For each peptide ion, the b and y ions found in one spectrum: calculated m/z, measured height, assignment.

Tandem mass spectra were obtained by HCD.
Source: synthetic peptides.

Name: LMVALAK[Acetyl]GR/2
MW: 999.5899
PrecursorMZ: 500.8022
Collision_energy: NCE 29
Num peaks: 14
175.119 3 y1
232.140 7 y2
245.132 63 b2
293.687 7 y5++
329.206 2 y6++
344.200 16 b3
378.740 4 y7++
402.246 12 y3
415.237 9 b4
473.283 46 y4
586.367 49 y5
657.404 92 y6
756.473 100 y7
887.513 11 y8

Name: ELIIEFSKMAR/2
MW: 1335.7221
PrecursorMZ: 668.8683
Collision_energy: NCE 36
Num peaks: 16
175.119 14 y1
243.134 95 b2
246.156 5 y2
356.218 24 b3
370.200 6 y6++
377.197 9 y3
434.721 7 y7++
469.302 2 b4
491.263 13 y8++
505.292 9 y4
547.805 6 y9++
592.324 27 y5
739.392 65 y6
868.435 100 y7
981.519 88 y8
1094.603 28 y9

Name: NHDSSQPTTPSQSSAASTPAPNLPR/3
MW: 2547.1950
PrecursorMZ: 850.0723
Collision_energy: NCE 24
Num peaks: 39
175.119 2 y1
252.109 3 b2
272.172 8 y2
298.679 2 y5++
367.136 2 b3
382.724 12 y7++
385.256 2 y3
433.248 4 y8++
454.168 2 b4
541.200 2 b5
596.352 13 y5
640.779 2 b12++
667.389 2 y6
669.259 34 b6
684.295 6 b13++
727.811 2 b14++
763.329 8 b15++
764.441 100 y7
766.311 1 b7
790.905 16 y16++
798.848 18 b16++
841.429 5 y17++
842.364 5 b17++
865.489 17 y8
867.359 7 b8
892.888 5 b18++
940.479 9 y19++
952.521 24 y9
968.407 33 b9
1023.558 19 y10
1094.595 7 y11
1139.023 2 b23++
1152.492 2 b11
1181.627 3 y12
1268.659 4 y13
1280.550 3 b12
1367.582 1 b13
1580.803 2 y16
1596.688 2 b16

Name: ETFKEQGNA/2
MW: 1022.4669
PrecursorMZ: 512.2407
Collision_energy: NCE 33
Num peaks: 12
204.098 35 y2
231.098 34 b2
261.119 10 y3
389.178 14 y4
506.261 11 b4
518.221 10 y5
635.304 22 b5
646.315 56 y6
763.362 13 b6
793.384 100 y7
820.384 18 b7
894.432 11 y8

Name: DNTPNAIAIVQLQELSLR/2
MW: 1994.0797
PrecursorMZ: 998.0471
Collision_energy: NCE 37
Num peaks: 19
175.119 27 y1
230.077 25 b2
288.203 6 y2
331.125 8 b3
375.235 13 y3
488.319 20 y4
613.258 6 b6
617.362 8 y5
726.342 3 b7
745.420 13 y6
858.504 21 y7
986.563 39 y8
1085.631 62 y9
1198.715 39 y10
1269.753 100 y11
1382.837 30 y12
1453.874 12 y13
1567.917 4 y14
1664.969 12 y15

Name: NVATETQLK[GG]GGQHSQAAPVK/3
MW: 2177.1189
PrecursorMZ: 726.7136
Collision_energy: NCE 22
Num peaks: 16
147.113 1 y1
214.119 24 b2
285.156 11 b3
343.234 2 y3
386.203 3 b4
540.283 8 y11++
661.352 5 y12++
717.894 4 y13++
781.924 5 y14++
832.447 15 y15++
857.436 2 b8
896.969 14 y16++
918.453 2 b17++
947.492 38 y17++
983.011 100 y18++
1079.559 2 y11

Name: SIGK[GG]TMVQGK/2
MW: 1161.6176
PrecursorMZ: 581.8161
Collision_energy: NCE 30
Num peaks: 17
147.113 7 y1
201.123 31 b2
204.134 25 y2
258.145 4 b3
332.193 17 y3
431.261 16 y4
453.247 17 y7++
481.758 45 y8++
500.283 9 b4
538.300 7 y9++
562.302 16 y5
663.349 52 y6
732.371 4 b6
831.439 6 b7
905.487 10 y7
959.498 4 b8
962.509 100 y8

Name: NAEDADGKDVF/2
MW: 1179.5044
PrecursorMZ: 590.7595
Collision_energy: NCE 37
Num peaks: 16
166.086 79 y1
186.087 100 b2
265.155 6 y2
315.130 39 b3
430.157 10 b4
498.219 2 y9++
501.194 3 b5
508.277 16 y4
565.298 29 y5
680.325 20 y6
751.362 14 y7
866.389 13 y8
916.364 24 b9
995.432 5 y9
1015.433 2 b10
1066.469 1 y10

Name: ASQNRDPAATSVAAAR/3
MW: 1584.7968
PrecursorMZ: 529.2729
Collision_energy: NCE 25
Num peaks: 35
159.076 5 b2
175.119 3 y1
244.153 4 y5++
246.156 5 y2
287.669 5 y6++
317.193 22 y3
336.657 8 b6++
338.193 15 y7++
373.711 3 y8++
385.183 15 b7++
388.230 100 y4
420.702 46 b8++
456.220 39 b9++
457.756 9 y10++
487.299 60 y5
506.744 28 b10++
550.260 10 b11++
557.279 3 b5
574.331 76 y6
593.320 2 y12++
599.794 4 b12++
635.313 3 b13++
650.342 13 y13++
672.306 20 b6
675.378 56 y7
714.371 12 y14++
746.416 35 y8
757.887 3 y15++
769.359 3 b7
817.453 4 y9
840.396 22 b8
911.433 24 b9
914.505 2 y10
1012.481 4 b10
1099.513 3 b11

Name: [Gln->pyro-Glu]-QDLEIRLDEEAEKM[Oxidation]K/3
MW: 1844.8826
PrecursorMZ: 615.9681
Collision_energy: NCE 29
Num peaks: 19
147.113 11 y1
294.148 12 y2
311.665 11 y5++
340.150 26 b3
376.186 9 y6++
440.708 26 y7++
469.193 29 b4
551.286 19 y4
622.323 40 y5
632.814 58 y10++
689.356 100 y11++
738.378 12 b6
751.365 9 y6
753.877 50 y12++
880.408 8 y7
966.489 36 b8
995.435 7 y8
1095.532 30 b9
1224.574 18 b10

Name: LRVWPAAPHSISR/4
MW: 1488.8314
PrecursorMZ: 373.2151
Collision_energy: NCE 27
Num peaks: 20
175.119 6 y1
262.151 5 y2
270.192 39 b2
278.174 25 b4++
300.167 55 y5++
312.507 23 y9+++
326.700 4 b5++
348.693 100 y6++
369.261 34 b3
375.235 7 y3
384.212 28 y7++
419.730 34 y8++
462.267 56 y4
468.257 68 y9++
555.340 62 b4
599.326 26 y5
696.379 71 y6
723.430 3 b6
767.416 19 y7
838.453 17 y8

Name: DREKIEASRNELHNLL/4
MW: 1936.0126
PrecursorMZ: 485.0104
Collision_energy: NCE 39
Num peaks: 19
132.102 18 y1
245.186 6 y2
272.135 7 b2
321.682 9 b5++
386.203 3 b6++
400.542 2 b10+++
401.178 8 b3
443.557 33 b11+++
481.251 14 b12+++
526.938 15 b13+++
529.273 28 b4
543.289 3 b9++
564.952 13 b14+++
600.310 6 b10++
648.339 2 y11++
664.831 100 b11++
721.373 77 b12++
771.400 2 b6
789.903 8 b13++

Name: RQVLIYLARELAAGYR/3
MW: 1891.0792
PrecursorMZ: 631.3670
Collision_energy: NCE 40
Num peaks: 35
175.119 100 y1
249.163 15 b4++
285.167 9 b2
305.705 4 b5++
338.182 6 y2
384.235 17 b3
387.237 5 b6++
395.204 14 y3
443.779 4 b7++
466.241 30 y4
468.257 5 y8++
479.298 2 b8++
497.319 40 b4
503.775 6 y9++
537.278 49 y5
557.348 19 b9++
560.317 8 y10++
610.404 73 b5
621.870 20 b10++
641.849 17 y11++
650.362 47 y6
678.411 12 b11++
698.391 16 y12++
713.930 25 b12++
749.449 15 b13++
754.933 26 y13++
773.467 54 b6
777.959 56 b14++
779.405 46 y7
804.467 35 y14++
859.491 16 b15++
868.496 57 y15++
886.551 16 b7
957.588 11 b8
1242.732 1 b10